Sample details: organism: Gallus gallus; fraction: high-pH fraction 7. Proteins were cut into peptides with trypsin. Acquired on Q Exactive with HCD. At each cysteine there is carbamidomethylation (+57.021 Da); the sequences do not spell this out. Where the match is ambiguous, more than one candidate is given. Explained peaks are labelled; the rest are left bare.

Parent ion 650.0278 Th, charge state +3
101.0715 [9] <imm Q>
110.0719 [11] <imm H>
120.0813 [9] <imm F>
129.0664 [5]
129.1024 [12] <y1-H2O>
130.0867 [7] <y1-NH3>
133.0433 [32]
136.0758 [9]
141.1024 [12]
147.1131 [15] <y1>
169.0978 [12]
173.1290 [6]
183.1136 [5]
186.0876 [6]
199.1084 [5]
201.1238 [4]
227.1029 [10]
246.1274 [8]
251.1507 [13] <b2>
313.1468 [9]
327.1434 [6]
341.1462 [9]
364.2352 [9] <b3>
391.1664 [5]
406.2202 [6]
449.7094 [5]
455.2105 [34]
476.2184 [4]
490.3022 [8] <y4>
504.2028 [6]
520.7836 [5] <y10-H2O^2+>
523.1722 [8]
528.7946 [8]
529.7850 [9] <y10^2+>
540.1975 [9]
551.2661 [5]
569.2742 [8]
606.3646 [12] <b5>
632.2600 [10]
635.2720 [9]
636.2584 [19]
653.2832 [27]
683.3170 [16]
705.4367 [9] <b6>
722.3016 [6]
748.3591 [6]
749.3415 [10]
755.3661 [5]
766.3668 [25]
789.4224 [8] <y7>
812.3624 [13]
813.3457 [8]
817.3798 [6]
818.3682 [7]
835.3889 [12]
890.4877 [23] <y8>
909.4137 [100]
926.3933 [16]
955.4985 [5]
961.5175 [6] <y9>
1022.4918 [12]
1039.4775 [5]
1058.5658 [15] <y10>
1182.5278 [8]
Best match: LHIIEVGQPATGNQPFVK - high
Theoretical neutral mass: 1947.0578 Da | Bonds covered: 10 of 17 | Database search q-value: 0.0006 | Organism: Gallus gallus